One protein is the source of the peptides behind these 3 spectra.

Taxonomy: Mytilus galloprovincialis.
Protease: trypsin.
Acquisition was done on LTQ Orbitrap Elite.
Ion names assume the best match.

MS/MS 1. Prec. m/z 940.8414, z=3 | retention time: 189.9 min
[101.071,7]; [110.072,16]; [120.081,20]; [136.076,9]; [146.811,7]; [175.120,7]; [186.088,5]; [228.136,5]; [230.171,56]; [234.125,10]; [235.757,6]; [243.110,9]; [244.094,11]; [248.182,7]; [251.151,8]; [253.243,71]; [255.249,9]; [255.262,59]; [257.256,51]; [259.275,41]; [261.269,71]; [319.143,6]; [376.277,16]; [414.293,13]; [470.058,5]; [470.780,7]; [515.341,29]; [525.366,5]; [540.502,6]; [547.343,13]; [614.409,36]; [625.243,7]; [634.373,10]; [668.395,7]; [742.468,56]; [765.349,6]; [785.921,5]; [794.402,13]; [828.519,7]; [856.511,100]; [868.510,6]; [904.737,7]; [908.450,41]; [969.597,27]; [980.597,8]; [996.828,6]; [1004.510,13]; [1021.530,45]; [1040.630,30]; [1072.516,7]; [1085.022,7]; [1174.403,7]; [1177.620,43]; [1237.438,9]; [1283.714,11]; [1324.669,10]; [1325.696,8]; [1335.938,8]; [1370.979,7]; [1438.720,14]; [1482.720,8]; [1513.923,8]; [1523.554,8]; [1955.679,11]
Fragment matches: y1 +K[TMT6plex] at 376.28; y3 +NG at 547.34; y4 +S at 634.37; y5 +C[Carbamidomethyl] at 794.40; y6 +N at 908.45; y7 +L at 1021.53; y9 +GV at 1177.62; y11 +NF at 1438.72; b2 +[TMT6plex]-AI at 414.29; b3 +T at 515.34; b4 +V at 614.41; b5 +Q at 742.47; b6 +N at 856.51; b7 +I at 969.60; b8 +A at 1040.63; b10 +NE at 1283.71; y7-17 at 1004.51; a6 at 828.52; internal AN at 186.09; internal VQ at 228.14; internal QN at 243.11; internal NE at 244.09; internal NFG at 319.14; Q immonium at 101.07; F immonium at 120.08; whole tag at 230.17
Top candidate: [TMT6plex]-AITVQNIANEVNFGVLNC[Carbamidomethyl]SNGK[TMT6plex] 99%

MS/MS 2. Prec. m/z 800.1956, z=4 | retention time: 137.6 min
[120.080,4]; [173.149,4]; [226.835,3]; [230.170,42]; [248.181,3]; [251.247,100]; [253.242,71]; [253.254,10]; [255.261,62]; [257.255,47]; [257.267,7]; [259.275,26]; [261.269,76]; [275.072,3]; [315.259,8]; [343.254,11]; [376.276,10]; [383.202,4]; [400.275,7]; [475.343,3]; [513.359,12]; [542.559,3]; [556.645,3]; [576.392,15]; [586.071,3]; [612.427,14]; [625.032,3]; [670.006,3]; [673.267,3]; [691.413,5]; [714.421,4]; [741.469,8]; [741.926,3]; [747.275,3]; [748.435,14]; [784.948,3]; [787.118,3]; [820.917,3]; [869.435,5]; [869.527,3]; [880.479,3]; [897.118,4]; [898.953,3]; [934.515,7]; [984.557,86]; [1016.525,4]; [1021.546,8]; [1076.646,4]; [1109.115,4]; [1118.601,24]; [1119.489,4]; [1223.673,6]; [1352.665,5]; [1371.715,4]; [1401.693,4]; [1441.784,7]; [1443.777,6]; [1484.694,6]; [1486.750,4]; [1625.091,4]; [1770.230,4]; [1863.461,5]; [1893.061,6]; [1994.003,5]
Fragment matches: y1 +K[TMT6plex] at 376.28; y3 +SL at 576.39; y4 +D at 691.41; y5 +G at 748.44; y6 +W at 934.52; y7 +S at 1021.55; y8 +P at 1118.60; b1 +[TMT6plex]-I at 343.25; b2 +G at 400.28; b3 +L at 513.36; b4 +V at 612.43; b5 +E at 741.47; b6 +Q at 869.53; b7 +D at 984.56; a1 at 315.26; internal PER at 383.20; internal PC[Carbamidomethyl]VK[TMT6plex] at 714.42; whole tag at 230.17
Top candidate: [TMT6plex]-IGLVEQDPERPC[Carbamidomethyl]VK[TMT6plex]PSWGDSLK[TMT6plex] 99%

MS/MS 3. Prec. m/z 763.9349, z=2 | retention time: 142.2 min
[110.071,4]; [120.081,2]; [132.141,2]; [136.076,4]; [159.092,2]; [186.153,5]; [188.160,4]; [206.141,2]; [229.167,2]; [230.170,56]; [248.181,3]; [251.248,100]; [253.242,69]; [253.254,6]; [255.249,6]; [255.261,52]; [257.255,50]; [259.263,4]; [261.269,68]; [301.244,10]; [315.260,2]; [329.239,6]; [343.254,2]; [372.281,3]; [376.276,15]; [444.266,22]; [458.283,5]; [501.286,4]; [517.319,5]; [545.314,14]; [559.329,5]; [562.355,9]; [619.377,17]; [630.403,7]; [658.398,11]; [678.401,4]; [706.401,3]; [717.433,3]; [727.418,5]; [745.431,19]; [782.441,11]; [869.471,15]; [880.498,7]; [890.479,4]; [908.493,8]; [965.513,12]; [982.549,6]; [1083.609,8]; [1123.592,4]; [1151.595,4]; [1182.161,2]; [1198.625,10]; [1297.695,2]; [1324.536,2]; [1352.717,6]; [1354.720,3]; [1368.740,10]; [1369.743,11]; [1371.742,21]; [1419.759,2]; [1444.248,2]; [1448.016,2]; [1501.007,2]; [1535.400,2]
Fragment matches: y1 +K[TMT6plex] at 376.28; y2 +W at 562.36; y3 +G at 619.38; y4 +Y at 782.44; y5 +S at 869.47; y6 +L at 982.55; y7 +T at 1083.61; y8 +D at 1198.63; b1 +[TMT6plex]-V at 329.24; b2 +D at 444.27; b3 +T at 545.31; b4 +L at 658.40; b5 +S at 745.43; b6 +Y at 908.49; b7 +G at 965.51; b8 +W at 1151.60; b5-18 at 727.42; b6-18 at 890.48; a1 at 301.24; a3 at 517.32; a4 at 630.40; a5 at 717.43; a6 at 880.50; a8 at 1123.59; Y immonium at 136.08; W immonium at 159.09; whole tag at 230.17
Top candidate: [TMT6plex]-VDTLSYGWK[TMT6plex] 99%

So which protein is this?
Dynein heavy chain, axonemal (MGAL_10B085544, A0A8B6FT09).